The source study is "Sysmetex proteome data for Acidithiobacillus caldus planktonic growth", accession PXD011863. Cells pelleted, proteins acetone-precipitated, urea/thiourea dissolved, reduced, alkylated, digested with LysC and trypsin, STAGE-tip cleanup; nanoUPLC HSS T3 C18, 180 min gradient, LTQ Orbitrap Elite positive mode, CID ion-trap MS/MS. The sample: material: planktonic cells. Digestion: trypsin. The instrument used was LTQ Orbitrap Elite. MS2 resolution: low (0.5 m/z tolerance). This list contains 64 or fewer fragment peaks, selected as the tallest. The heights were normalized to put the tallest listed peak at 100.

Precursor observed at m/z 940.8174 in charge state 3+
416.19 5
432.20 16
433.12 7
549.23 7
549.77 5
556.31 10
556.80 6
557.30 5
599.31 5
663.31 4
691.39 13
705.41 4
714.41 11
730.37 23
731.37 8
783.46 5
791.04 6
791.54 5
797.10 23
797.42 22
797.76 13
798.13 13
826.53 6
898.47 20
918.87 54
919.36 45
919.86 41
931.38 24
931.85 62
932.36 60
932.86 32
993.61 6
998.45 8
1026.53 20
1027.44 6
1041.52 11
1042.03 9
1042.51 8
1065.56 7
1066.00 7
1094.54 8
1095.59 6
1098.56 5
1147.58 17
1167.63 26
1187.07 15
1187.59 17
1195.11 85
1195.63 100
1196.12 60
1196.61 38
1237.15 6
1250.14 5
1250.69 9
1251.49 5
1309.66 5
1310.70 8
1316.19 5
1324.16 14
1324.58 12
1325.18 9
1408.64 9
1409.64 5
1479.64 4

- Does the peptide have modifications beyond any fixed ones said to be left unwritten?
  No.

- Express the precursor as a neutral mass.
  It is 2819.430 Da, since (m/z − 1.00728) × 3 gives that value.

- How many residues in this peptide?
  Its length is 25 residues.

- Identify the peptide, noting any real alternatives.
  - SSTRPPLSAEAVQANAETYRQQIFR (near certain, 99%)

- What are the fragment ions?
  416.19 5 none
432.20 16 b4
433.12 7 none
549.23 7 b11++
549.77 5 none
556.31 10 y8++
556.80 6 none
557.30 5 none
599.31 5 none
663.31 4 none
691.39 13 y5
705.41 4 none
714.41 11 none
730.37 23 none
731.37 8 none
783.46 5 none
791.04 6 b16++
791.54 5 none
797.10 23 y21+++
797.42 22 none
797.76 13 none
798.13 13 none
826.53 6 b8
898.47 20 none
918.87 54 none
919.36 45 none
919.86 41 none
931.38 24 none
931.85 62 none
932.36 60 none
932.86 32 none
993.61 6 y7-NH3
998.45 8 y17++ or a10
1026.53 20 b10
1027.44 6 b10 isotope
1041.52 11 y18++
1042.03 9 none
1042.51 8 none
1065.56 7 b20++
1066.00 7 none
1094.54 8 y8-NH3
1095.59 6 y8-NH3 isotope
1098.56 5 none
1147.58 17 none
1167.63 26 none
1187.07 15 none
1187.59 17 none
1195.11 85 y21++
1195.63 100 none
1196.12 60 none
1196.61 38 none
1237.15 6 none
1250.14 5 b23++
1250.69 9 none
1251.49 5 none
1309.66 5 none
1310.70 8 none
1316.19 5 none
1324.16 14 y23++ or b24++
1324.58 12 b13
1325.18 9 none
1408.64 9 y11-NH3
1409.64 5 y11-NH3 isotope
1479.64 4 none

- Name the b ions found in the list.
  b4, b8, b10, b11, b13, b16, b20 and b23.